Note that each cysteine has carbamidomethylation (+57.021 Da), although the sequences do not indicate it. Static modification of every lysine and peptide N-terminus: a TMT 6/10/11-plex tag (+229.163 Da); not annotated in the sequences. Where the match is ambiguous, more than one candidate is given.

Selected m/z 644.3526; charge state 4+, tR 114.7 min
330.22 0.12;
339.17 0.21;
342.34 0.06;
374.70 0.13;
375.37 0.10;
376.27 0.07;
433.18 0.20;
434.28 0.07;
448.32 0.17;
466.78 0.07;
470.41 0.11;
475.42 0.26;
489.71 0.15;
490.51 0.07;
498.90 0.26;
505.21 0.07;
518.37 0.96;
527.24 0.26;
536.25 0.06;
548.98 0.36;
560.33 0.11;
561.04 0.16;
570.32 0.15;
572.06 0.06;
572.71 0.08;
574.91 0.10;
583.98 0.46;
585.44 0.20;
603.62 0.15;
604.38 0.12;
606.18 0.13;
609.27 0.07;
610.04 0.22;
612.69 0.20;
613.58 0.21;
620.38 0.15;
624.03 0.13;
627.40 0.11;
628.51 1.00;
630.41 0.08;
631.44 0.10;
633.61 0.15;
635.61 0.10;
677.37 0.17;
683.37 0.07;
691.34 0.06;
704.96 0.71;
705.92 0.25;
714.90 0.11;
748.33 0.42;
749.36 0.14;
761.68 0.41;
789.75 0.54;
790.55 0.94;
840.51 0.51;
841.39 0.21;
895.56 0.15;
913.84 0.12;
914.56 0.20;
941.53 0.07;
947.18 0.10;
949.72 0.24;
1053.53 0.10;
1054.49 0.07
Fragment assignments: 433.18 y2 +GK, 570.32 y3 +H, 683.37 y4 +L, 342.34 y4 2+, 475.42 y6 2+ +HE, 548.98 y7 2+ +F, 704.96 y10 2+ +LAQ, 470.41 y10 3+, 761.68 y11 2+ +L, 789.75 y12 2+ +G, 840.51 y13 2+ +T, 633.61 y15 3+ +AF, 505.21 b3 +GAM(ox), 606.18 b4 +T, 677.37 b5 +A, 748.33 b6 +A, 895.56 b7 +F, 1053.53 b9 +TG, 583.98 b10 2+ +L, 714.90 b18 3+, 574.91 b10-H2O 2+, 330.22 a2, 527.24 y12 3+ or b9 2+, 949.72 y15 2+ or y6, 434.28 y2 M+1, 749.36 b6 M+1, 1054.49 b9 M+1
Match: GAM(ox)TAAFTGLLAQFHELHGK
How sure: firm
PTMs: oxidation on M3
Formula: C111[13C]8H186N28[15N]2O31S
Error: -0.7 ppm
Intensity explained: 45%
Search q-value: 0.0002

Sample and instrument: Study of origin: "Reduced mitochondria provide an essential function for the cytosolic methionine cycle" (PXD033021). Biological source: Paratrimastix pyriformis. The protease used was trypsin. Fragment spectra were generated by CID and measured on Orbitrap Fusion. Fragment m/z values are accurate only to about 0.5.